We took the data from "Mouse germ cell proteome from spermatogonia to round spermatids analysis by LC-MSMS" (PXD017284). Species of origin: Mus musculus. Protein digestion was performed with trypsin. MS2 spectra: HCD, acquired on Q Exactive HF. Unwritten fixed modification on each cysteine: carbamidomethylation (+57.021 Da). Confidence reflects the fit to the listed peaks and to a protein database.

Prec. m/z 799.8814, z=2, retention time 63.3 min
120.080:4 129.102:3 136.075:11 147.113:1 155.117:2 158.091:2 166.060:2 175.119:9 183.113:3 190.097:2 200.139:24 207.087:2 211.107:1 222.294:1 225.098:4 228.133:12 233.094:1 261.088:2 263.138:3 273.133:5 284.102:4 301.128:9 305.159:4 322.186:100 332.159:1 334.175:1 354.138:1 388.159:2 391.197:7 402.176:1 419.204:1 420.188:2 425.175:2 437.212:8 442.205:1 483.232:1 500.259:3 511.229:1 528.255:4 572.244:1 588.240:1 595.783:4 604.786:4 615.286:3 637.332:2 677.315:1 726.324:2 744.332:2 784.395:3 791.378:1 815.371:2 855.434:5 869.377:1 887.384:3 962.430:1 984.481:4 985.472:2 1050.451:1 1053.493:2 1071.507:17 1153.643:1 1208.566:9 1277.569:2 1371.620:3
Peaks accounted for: {"175.12": "y1", "322.19": "y2", "437.21": "y3", "637.33": "y5", "784.40": "y6", "855.43": "y7", "984.48": "y8", "1071.51": "y9", "1208.57": "y10", "604.79": "y10^2+", "1371.62": "y11", "228.13": "b2", "391.20": "b3", "528.26": "b4", "615.29": "b5", "744.33": "b6", "815.37": "b7", "962.43": "b8", "1277.57": "b11", "158.09": "y1-NH3", "305.16": "y2-NH3", "419.20": "y3-H2O", "420.19": "y3-NH3", "1053.49": "y9-H2O", "595.78": "y10-H2O^2+", "677.32": "y11-H2O^2+", "211.11": "b2-NH3", "511.23": "b4-NH3", "726.32": "b6-H2O", "200.14": "a2", "500.26": "a4", "207.09": "int(HS-H2O)", "225.10": "int(HS)", "273.13": "int(YH-CO)", "301.13": "int(YH)", "354.14": "int(HSE)", "388.16": "int(YHS)", "425.18": "int(HSEA)", "120.08": "F immonium", "136.08": "Y immonium"}
Candidate sequences:
- NLYHSEAFSIN[Deamidated]FR, 99%
Molecular formula: C73H103N19O22; Precursor mass error: -2.7 ppm; Bond coverage: 10 of 12; From protein: Alpha-1-antiproteinase (SERPINA1, P34955); Protein positions: 158-170; Observed mass: 1597.748 Da